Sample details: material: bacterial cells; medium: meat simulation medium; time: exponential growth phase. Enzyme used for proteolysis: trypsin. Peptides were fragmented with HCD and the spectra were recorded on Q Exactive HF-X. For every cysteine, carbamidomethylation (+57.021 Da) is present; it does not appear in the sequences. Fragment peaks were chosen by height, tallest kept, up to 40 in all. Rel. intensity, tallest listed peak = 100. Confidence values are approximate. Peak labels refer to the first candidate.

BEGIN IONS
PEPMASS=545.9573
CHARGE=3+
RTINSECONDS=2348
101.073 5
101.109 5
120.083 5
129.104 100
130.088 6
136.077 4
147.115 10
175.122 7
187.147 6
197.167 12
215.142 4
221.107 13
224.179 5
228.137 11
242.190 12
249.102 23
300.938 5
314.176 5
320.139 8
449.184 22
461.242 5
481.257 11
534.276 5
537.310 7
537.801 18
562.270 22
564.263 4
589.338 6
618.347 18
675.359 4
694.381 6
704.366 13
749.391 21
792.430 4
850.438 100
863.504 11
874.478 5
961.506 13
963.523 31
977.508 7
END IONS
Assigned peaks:
* 147.115 = y1 +K
* 461.242 = y4 +ENA
* 589.338 = y5 +K
* 704.366 = y6 +D
* 874.478 = y8 +GI
* 961.506 = y9 +S
* 481.257 = y9 2+
* 537.801 = y10 2+ +I
* 694.381 = y13 2+ +AEL
* 249.102 = b2 +[-17.0265]-QH
* 320.139 = b3 +A
* 449.184 = b4 +E
* 562.270 = b5 +L
* 675.359 = b6 +I
* 129.104 = y1-H2O
* 130.088 = y1-NH3
* 221.107 = a2
* 534.276 = a5
* 314.176 = int(AEL)
* 101.073 = imm(Q)
* 101.109 = imm(K)
Rank 1: [-17.0265]-QHAELISGIDKENAK [99%]
Modified residues: cyclisation to pyroglutamate on the N-terminus
Molecular formula: C70H114N20O25
Precursor mass error: +14.5 ppm
Share of listed intensity explained: 53%
Bonds covered: 10 of 14
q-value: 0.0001
Source protein: Nucleotide-binding protein RAK27_17345 (RAK27_17345, A0AAW9KE67)
Neutral mass: 1634.850 Da
Probably mixed in: KITMAMIQR/2 at m/z 546.32, with y1 175.122, b2 242.190, y5 618.347, y6 749.391, y7 850.438, y8 963.523